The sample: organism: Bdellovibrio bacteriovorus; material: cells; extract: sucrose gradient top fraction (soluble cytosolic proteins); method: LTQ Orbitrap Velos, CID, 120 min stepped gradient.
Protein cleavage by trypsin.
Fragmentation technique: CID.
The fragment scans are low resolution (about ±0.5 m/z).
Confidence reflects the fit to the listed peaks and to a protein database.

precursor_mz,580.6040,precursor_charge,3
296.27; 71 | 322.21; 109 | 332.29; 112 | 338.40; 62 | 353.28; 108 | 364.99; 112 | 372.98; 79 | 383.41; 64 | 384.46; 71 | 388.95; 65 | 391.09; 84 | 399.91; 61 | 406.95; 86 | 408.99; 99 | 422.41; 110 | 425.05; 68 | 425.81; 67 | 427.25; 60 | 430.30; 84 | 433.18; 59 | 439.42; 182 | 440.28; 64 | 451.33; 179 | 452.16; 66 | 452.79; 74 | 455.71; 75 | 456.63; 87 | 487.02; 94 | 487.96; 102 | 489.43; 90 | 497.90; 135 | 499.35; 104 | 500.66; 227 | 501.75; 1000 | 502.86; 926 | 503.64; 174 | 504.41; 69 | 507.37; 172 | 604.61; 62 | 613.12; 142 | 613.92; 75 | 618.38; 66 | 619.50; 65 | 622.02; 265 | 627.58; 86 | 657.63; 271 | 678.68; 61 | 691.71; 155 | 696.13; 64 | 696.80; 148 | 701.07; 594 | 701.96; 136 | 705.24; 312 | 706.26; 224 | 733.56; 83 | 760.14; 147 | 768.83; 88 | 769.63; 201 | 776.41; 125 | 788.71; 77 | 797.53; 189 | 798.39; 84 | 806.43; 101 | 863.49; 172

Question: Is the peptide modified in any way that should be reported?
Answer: No, none to report.

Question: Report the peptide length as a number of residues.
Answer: 17 residues long.

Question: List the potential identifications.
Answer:
- SDHSAHNQSAHVHGAGK (high, 99%)

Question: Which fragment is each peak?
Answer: y14++ (701.07), y7+ (705.24), y13++ (657.63), y12++ (622.02), y15++ (769.63), b16++ (797.53), b8++ (439.42), y9+ (863.49), y8+ (776.41), y4+ (332.29), b15++ (768.83), b14++ (733.56), y8++ (388.95), b4+ (427.25)

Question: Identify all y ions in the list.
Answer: y4, y7, y8, y9, y12, y13, y14 and y15.

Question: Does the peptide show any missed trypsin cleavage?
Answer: There are none.

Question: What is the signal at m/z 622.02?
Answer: The signal at m/z 622.02 is annotated y12++: the last 12 residues (HNQSAHVHGAGK), charge 2+.